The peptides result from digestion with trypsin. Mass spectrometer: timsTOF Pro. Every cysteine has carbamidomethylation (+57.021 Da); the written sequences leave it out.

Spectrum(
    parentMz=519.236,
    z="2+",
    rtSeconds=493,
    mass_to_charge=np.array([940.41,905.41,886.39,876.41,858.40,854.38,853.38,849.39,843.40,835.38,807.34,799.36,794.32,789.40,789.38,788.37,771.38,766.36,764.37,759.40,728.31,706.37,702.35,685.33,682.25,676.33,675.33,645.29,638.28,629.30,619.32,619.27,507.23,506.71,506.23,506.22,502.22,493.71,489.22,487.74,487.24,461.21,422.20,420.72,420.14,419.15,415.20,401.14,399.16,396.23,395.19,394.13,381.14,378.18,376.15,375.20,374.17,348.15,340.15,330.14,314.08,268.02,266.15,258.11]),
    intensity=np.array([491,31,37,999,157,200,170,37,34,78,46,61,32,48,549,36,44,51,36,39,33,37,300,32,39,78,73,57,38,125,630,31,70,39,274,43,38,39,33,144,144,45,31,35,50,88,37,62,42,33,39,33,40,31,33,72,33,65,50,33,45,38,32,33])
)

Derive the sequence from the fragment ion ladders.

Precursor neutral mass is 1036.457 Da (m/z 519.236, charge state 2+).

The y series is read from the C-terminus and starts from water plus a proton (19.018):
y? 375.20: +356.18 = a gap, not read here
y? 506.23: +131.03 = M
y? 619.32: +113.09 = L/I
y? 766.36: +147.04 = M(+15.99)
y? 853.38: +87.02 = S
y? 940.41: +87.03 = S
Whole peptide (MH+) minus the last y ion: 97.05 = P

From these steps alone: PSSM(ox)LM<356.18>. L is written for L/I.

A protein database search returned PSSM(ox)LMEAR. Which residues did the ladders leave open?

- EAR: calculated 356.181, observed 356.18
The whole peptide comes to 1036.468 Da, against 1036.457 measured.

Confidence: secure
Ion assignments:
  348.15 SM(ox)L internal
  374.17 LME internal
  375.20 y3
  401.14 b4-H2O
  419.15 b4
  487.24 precursor-CH4SO++
  487.74 precursor-CH4SO++ isotope
  489.22 y4-NH3
  506.23 y4
  619.32 y5
  702.35 y6-CH4SO
  766.36 y6
  789.38 y7-CH4SO
  799.36 b8-CH4SO
  835.38 y7-H2O
  853.38 y7
  876.41 y8-CH4SO
  940.41 y8